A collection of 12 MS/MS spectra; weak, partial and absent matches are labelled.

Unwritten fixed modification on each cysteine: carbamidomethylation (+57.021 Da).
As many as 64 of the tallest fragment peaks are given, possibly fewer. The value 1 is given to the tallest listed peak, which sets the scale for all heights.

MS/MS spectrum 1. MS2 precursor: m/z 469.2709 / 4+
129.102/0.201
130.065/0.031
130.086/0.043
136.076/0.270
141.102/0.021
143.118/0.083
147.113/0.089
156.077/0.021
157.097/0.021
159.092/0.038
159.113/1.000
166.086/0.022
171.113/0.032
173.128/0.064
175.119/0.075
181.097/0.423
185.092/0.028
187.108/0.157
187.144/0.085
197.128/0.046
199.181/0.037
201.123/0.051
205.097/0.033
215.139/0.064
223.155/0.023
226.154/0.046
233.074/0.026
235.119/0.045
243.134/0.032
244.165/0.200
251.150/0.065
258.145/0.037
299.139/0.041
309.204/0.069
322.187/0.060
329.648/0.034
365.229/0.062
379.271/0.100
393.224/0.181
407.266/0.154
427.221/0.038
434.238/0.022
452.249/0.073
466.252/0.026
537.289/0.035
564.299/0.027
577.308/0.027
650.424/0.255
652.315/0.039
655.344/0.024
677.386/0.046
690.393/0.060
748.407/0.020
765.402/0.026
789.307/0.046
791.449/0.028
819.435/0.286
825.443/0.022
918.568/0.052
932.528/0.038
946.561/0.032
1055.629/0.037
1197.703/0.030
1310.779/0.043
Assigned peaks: y1 = 147.11, y2 = 244.17, y10 = 1055.63, b4 = 577.31, b5 = 690.39, b6 = 819.44, y1-H2O = 129.10, y1-NH3 = 130.09, y2-H2O = 226.15, imm Y = 136.08, imm W = 159.09
Top candidate: KWVYLEPIFGRGALPK [90%]
Elemental formula: C92H140N22O20
Backbone bonds with an ion: 5 of 15
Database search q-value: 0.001
From protein: Cytoplasmic dynein 2 heavy chain 1 (Dync2h1, Q45VK7)
Residues: 1348-1363
Order taken from the database: K1-Y4, P7-L14

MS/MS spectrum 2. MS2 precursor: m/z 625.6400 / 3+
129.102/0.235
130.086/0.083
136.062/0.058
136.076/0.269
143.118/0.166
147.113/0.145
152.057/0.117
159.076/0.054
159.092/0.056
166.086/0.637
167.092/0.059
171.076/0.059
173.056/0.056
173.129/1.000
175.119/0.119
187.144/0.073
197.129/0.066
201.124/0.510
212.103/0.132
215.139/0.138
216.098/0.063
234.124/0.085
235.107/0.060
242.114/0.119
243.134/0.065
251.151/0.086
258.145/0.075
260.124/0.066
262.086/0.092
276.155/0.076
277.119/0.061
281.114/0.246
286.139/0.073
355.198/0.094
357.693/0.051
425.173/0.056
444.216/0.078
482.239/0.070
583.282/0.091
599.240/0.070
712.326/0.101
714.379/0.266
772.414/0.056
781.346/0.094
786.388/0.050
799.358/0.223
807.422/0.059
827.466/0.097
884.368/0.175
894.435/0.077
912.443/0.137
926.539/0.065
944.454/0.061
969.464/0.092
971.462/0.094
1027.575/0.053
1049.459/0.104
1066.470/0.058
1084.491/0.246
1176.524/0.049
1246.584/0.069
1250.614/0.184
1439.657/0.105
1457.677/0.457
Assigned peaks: y1 = 175.12, y6 = 714.38, y6^2 = 357.69, y7 = 827.47, y8 = 926.54, y9 = 1027.58, y14^2 = 807.42, b2 = 262.09, b14^2 = 786.39, imm Y = 136.08
Top candidate: TCAYTNHTVLPEALER [90%]
Elemental formula: C80H127N23O27S
Backbone bonds with an ion: 7 of 15
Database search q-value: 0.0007
Order taken from the database: T1-C2, A3-H7, P11-L14

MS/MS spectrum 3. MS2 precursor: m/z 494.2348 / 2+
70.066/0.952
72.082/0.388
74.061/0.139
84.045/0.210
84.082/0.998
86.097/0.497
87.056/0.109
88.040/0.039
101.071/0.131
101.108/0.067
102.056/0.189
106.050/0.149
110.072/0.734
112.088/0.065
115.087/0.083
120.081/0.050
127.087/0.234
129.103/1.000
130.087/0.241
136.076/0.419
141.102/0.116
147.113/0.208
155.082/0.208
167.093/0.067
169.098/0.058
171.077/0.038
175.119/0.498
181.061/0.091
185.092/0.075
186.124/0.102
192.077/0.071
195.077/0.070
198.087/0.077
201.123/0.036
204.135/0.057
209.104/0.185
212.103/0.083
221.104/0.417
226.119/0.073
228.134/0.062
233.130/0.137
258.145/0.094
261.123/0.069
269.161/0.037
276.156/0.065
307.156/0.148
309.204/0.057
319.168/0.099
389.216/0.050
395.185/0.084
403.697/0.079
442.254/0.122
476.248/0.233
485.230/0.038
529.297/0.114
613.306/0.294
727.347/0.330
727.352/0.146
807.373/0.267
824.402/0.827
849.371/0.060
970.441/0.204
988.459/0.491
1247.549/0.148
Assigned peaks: y1 = 175.12, y3 = 389.22, y4 = 476.25, y5 = 613.31, y5^2 = 307.16, y6 = 727.35, y7 = 824.40, b2 = 261.12, y7-NH3 = 807.37, y7-H2O^2 = 403.70, a2 = 233.13, precursor-H2O^2 = 485.23, internal PN = 212.10, imm P = 70.07, imm V = 72.08, imm N = 87.06, imm D = 88.04, imm H = 110.07, imm R-NH3 = 112.09, imm Y = 136.08
Top candidate: YPNHSVDR [99%]
Elemental formula: C42H62N14O14
Backbone bonds with an ion: 6 of 7
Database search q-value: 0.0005
From protein: Scaffold attachment factor B1 (Safb, D3YXK2)
Residues: 779-786
Order taken from the database: V6-D7

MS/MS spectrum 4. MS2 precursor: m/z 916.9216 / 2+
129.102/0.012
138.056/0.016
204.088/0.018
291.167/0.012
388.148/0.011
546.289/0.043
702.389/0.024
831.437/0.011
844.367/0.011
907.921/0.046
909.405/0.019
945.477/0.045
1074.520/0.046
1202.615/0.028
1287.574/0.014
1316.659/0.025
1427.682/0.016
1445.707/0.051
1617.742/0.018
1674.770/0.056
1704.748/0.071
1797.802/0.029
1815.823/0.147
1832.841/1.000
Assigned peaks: y3 = 291.17, y6 = 546.29, y7 = 702.39, y8 = 831.44, y9 = 945.48, y10 = 1074.52, y11 = 1202.62, y12 = 1316.66, y13 = 1445.71, y15 = 1617.74, y16 = 1674.77, b5 = 388.15, y1-H2O = 129.10, y13-H2O = 1427.68, precursor-H2O^2 = 907.92, precursor = 1832.84
Top candidate: SAGGDENKENERPSAGSK [99%]
Elemental formula: C71H117N25O32
Backbone bonds with an ion: 11 of 17
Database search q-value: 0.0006
From protein: Signal recognition particle subunit SRP68 (Srp68, Q8BMA6)
Residues: 31-48
Order taken from the database: S1-A2, G4-D5, P13-A15, G16-K18

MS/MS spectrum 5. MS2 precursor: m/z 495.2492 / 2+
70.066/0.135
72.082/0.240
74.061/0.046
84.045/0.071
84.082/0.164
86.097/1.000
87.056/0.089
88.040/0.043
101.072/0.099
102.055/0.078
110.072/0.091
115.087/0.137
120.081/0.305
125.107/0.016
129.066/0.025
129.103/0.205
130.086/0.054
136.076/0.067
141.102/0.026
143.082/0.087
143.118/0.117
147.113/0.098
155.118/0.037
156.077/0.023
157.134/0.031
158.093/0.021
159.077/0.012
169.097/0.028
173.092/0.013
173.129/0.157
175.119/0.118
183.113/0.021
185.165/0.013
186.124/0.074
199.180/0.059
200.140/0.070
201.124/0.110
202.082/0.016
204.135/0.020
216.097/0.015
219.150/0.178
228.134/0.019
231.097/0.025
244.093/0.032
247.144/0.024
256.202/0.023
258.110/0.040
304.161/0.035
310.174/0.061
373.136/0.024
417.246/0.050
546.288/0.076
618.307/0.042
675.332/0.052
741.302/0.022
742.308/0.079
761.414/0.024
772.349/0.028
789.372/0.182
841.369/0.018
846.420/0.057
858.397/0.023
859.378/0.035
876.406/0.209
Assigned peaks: y1 = 175.12, y2 = 304.16, y3 = 417.25, y4 = 546.29, y5 = 675.33, y6 = 789.37, y7 = 876.41, b2 = 201.12, y1-NH3 = 158.09, y6-NH3 = 772.35, y7-H2O = 858.40, y7-NH3 = 859.38, b2-H2O = 183.11, a2 = 173.13, internal NEE = 373.14, imm E-H2O = 84.05, imm L/I = 86.10, imm N = 87.06, imm E = 102.06
Top candidate: LSNEELER [99%]
Elemental formula: C40H68N12O17
Backbone bonds with an ion: 7 of 7
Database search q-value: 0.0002
From protein: Isoleucine--tRNA ligase, cytoplasmic (Iars1, Q8BU30)
Residues: 919-926
Order taken from the database: none

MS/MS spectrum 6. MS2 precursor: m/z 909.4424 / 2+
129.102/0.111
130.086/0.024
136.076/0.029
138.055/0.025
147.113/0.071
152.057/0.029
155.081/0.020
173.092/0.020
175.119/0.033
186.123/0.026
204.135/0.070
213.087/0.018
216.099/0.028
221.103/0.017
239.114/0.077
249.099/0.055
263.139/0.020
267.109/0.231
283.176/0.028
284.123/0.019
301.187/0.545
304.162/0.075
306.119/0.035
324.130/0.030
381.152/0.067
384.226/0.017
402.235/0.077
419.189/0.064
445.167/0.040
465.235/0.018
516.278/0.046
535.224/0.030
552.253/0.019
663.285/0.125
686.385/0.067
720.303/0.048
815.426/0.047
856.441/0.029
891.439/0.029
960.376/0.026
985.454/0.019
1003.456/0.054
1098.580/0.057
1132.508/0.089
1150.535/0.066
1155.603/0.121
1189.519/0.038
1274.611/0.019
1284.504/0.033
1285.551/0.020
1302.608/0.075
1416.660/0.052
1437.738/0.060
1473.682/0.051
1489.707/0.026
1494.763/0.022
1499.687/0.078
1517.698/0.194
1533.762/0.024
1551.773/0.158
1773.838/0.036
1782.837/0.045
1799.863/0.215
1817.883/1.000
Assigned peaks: y1 = 147.11, y2 = 204.14, y3 = 301.19, y4 = 402.24, y5 = 516.28, y7 = 686.39, y8 = 815.43, y11 = 1098.58, y12 = 1155.60, y15 = 1437.74, y16 = 1494.76, y17 = 1551.77, b2 = 267.11, b3 = 324.13, b4 = 381.15, b6 = 535.22, b7 = 663.29, b8 = 720.30, b11 = 1003.46, b12 = 1132.51, b13 = 1189.52, b14 = 1302.61, b15 = 1416.66, b16 = 1517.70, y1-H2O = 129.10, y1-NH3 = 130.09, y2-H2O = 186.12, y3-H2O = 283.18, y4-H2O = 384.23, y17-H2O = 1533.76, b2-H2O = 249.10, b3-H2O = 306.12, b11-H2O = 985.45, b16-H2O = 1499.69, a2 = 239.11, a14 = 1274.61, a16 = 1489.71, precursor = 1817.88, internal GP = 155.08, internal NT = 216.10
Top candidate: HEGGPGQGPSVEGLNTPGK [99%]
Elemental formula: C76H120N24O28
Backbone bonds with an ion: 14 of 18
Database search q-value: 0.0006
From protein: ADP-ribosylation factor GTPase-activating protein 3 (Arfgap3, Q9D8S3)
Residues: 187-205
Order taken from the database: H1-E2, P5-G6, P9-V11

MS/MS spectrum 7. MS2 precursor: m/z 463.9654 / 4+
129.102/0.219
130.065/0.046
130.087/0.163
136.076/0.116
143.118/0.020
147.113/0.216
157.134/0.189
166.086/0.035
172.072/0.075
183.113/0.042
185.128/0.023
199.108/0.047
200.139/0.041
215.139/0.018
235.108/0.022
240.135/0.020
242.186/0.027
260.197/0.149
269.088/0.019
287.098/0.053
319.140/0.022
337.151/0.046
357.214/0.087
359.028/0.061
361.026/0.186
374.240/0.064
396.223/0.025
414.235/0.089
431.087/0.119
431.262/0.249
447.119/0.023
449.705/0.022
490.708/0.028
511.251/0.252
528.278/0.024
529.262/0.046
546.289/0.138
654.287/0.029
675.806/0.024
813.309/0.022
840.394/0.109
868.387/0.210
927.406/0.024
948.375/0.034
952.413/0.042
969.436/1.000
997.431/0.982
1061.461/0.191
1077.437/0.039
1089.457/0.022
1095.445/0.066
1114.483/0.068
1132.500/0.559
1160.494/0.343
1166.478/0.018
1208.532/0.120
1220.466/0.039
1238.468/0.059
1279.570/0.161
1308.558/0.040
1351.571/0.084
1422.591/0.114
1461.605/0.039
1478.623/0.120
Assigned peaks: y1 = 147.11, y4 = 546.29, b9^2 = 654.29, b10 = 1422.59, y1-H2O = 129.10, y1-NH3 = 130.09, y4-H2O = 528.28, y4-NH3 = 529.26, imm Y = 136.08
Top candidate: QHM[+15.9949]DHRHWYDRQK [80%]

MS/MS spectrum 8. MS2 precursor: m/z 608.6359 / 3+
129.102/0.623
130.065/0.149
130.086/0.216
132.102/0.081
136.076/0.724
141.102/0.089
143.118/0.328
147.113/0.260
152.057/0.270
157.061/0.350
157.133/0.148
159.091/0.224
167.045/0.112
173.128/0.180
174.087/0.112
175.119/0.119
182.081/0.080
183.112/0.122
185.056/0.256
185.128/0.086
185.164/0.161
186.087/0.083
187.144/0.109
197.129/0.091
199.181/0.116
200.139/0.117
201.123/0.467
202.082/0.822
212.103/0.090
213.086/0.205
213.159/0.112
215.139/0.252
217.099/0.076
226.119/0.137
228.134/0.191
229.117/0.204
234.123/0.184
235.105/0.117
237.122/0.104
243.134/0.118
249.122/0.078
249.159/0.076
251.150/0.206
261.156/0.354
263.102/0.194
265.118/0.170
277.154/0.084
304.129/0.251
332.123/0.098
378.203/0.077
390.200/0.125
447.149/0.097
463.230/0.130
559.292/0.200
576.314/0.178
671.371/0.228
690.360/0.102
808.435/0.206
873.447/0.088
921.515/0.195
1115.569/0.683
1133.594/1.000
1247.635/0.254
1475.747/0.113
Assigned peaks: y1 = 147.11, y2 = 261.16, y3 = 390.20, y6 = 671.37, y7 = 808.44, y8 = 921.52, y10 = 1133.59, y11 = 1247.64, y13 = 1475.75, b2 = 202.08, y1-H2O = 129.10, y1-NH3 = 130.09, b2-NH3 = 185.06, b3-NH3 = 332.12, b4-NH3 = 447.15, a2 = 174.09, internal PDLH = 463.23, internal PDLHL = 576.31
Top candidate: SNFDLNPDLHLPAENK [99%]
Elemental formula: C80H122N22O27
Backbone bonds with an ion: 10 of 15
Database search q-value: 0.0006
From protein: Nardilysin (Nrdc, Q8BHG1)
Residues: 657-672
Order taken from the database: S1-N2, D4-L5, P7-D8, L11-A13

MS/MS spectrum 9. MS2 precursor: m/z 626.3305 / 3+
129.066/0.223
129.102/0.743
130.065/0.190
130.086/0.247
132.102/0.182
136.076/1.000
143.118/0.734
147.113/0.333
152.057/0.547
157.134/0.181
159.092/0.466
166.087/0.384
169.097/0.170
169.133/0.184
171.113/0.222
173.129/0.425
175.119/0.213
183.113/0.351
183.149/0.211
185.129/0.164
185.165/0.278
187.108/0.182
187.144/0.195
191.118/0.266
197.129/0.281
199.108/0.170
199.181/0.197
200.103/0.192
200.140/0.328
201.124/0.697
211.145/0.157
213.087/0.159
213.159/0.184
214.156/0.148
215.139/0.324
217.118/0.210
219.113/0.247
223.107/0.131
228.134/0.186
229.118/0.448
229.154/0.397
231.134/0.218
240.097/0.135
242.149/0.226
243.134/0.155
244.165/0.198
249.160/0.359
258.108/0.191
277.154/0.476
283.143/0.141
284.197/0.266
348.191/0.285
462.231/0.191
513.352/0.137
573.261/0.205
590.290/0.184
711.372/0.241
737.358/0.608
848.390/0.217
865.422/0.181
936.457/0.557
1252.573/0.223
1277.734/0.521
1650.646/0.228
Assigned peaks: y1 = 147.11, y3 = 348.19, y4 = 462.23, y5 = 590.29, y6 = 737.36, y7 = 865.42, y8 = 936.46, y1-H2O = 129.10, y1-NH3 = 130.09, y2-NH3 = 217.12, y3-NH3^2 = 166.09, y4-NH3^2 = 223.11, y5-NH3 = 573.26, y7-NH3 = 848.39, b7-H2O = 711.37, internal LVA = 284.20
Top candidate: ASEQILSLVAQFQNNSK [90%]
Elemental formula: C81H133N23O28
Backbone bonds with an ion: 7 of 16
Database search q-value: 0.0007
From protein: Malonyl-CoA decarboxylase, mitochondrial (Mlycd, Q99J39)
Residues: 475-491
Order taken from the database: A1-V9, N15-S16

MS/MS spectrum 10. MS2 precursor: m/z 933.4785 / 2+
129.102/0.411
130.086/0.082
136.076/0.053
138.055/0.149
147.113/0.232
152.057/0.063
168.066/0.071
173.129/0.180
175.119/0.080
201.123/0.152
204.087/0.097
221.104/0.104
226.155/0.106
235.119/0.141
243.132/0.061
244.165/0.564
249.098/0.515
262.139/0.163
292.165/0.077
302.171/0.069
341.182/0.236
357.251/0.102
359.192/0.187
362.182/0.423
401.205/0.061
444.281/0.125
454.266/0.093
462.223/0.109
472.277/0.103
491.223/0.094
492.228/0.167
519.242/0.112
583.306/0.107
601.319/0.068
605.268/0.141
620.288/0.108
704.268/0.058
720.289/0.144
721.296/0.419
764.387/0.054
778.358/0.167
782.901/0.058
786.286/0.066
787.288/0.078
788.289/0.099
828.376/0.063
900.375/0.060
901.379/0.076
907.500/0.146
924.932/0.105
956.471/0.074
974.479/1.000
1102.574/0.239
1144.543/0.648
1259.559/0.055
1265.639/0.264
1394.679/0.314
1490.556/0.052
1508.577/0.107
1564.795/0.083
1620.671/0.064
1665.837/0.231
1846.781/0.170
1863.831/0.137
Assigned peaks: y1 = 147.11, y2 = 262.14, y4 = 462.22, y5 = 519.24, y6 = 620.29, y8 = 778.36, y10 = 974.48, y11 = 1102.57, y12 = 1265.64, y13 = 1394.68, y15 = 1564.80, y15^2 = 782.90, y16 = 1665.84, b2 = 201.12, b3 = 302.17, b4 = 359.19, b5 = 472.28, b6 = 601.32, b7 = 764.39, y1-H2O = 129.10, y1-NH3 = 130.09, y10-H2O = 956.47, b4-H2O = 341.18, b5-H2O = 454.27, b6-H2O = 583.31, a2 = 173.13, a5 = 444.28, internal KP = 226.16, internal IE = 243.13, internal YK = 292.17, internal TGIE = 401.21, imm Y = 136.08
Top candidate: SLTGIEYKPVSATGAEDK [99%]
Elemental formula: C81H132N20O30
Backbone bonds with an ion: 13 of 17
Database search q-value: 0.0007
From protein: Bifunctional glutamate/proline--tRNA ligase (Eprs1, Q8CGC7)
Residues: 944-961
Order taken from the database: S1-L2, P9-V10, S11-A12, A15-E16

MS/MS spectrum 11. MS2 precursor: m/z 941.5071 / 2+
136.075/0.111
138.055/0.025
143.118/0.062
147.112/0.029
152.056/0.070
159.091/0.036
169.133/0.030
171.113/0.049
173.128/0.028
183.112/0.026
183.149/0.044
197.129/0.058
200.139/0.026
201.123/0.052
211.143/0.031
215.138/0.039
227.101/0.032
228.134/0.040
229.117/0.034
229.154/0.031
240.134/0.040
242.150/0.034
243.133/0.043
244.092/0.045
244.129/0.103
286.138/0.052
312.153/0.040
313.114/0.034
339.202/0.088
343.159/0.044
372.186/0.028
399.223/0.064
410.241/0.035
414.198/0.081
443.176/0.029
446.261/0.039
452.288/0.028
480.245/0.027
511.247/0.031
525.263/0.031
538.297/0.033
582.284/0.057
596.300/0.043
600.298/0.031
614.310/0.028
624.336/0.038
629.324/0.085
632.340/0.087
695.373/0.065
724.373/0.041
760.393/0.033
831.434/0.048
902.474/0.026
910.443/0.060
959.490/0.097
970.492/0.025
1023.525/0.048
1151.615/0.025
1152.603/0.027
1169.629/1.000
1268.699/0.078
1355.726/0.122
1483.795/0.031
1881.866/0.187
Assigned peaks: y1 = 147.11, y4 = 446.26, y5 = 632.34, y6 = 760.39, y7 = 831.43, y8 = 902.47, y9 = 959.49, y9^2 = 480.25, y11 = 1169.63, y12 = 1268.70, y13 = 1355.73, y15 = 1483.80, b2 = 171.11, b4 = 399.22, b7 = 614.31, y11-H2O = 1151.62, y11-NH3 = 1152.60, b7-H2O = 596.30, b8-H2O = 695.37, a2 = 143.12, internal VP-CO = 169.13, internal PL-CO = 183.15, internal VP = 197.13, internal LD-CO = 201.12, internal PL = 211.14, internal EL-CO = 215.14, internal LD = 229.12, internal LGA = 242.15, internal EL = 243.13, internal DGA = 244.09, internal GLD = 286.14, internal PLGA = 339.20, internal GLDG = 343.16, internal PLGAA = 410.24, internal PLGAAQ = 538.30, imm W = 159.09
Top candidate: LGLDGASVPLGAAQWGELK [99%]
Elemental formula: C85H136N22O26
Backbone bonds with an ion: 12 of 18
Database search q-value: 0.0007
From protein: Synaptotagmin-13 (Syt13, Q9EQT6)
Residues: 260-278
Order taken from the database: L1-G2, L3-D4, G5-A6, P9-L10, G16-L18

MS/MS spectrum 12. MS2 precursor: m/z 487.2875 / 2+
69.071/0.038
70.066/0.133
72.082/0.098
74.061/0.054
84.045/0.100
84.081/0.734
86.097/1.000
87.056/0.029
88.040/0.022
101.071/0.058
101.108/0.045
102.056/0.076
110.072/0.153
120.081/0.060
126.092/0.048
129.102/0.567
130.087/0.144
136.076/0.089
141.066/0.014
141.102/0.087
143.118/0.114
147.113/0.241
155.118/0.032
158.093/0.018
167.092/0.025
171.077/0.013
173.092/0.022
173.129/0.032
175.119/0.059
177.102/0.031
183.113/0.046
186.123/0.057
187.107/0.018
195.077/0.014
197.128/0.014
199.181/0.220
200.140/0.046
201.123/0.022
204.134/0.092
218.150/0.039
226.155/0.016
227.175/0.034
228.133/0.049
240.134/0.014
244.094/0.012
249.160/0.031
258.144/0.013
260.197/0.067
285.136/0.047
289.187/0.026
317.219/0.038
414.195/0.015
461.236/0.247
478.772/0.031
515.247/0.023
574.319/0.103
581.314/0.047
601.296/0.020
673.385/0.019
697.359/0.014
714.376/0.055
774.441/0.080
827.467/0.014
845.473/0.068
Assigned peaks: y1 = 147.11, y2 = 260.20, y6 = 673.39, y7 = 774.44, y8 = 845.47, b2 = 200.14, b6 = 601.30, b7 = 714.38, b8 = 827.47, y1-H2O = 129.10, y1-NH3 = 130.09, b2-NH3 = 183.11, b7-NH3 = 697.36, a1 = 101.11, precursor-NH3^2 = 478.77, internal ADNL = 414.20, imm T = 74.06, imm K-NH3 = 84.08, imm L/I = 86.10, imm N = 87.06, imm D = 88.04
Top candidate: KATADNLIK [99%]
Elemental formula: C42H76N12O14
Backbone bonds with an ion: 6 of 8
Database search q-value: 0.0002
From protein: Enoyl-CoA delta isomerase 1, mitochondrial (Eci1, P42125)
Residues: 247-255
Order taken from the database: A4-N6

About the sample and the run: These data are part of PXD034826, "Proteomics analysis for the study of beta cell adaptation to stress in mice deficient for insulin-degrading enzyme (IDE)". Sample from Mus musculus. The peptides come from proteins digested with trypsin. MS/MS acquired on timsTOF. Fragment m/z values are singly charged equivalents where a charge could be assigned, and as recorded otherwise.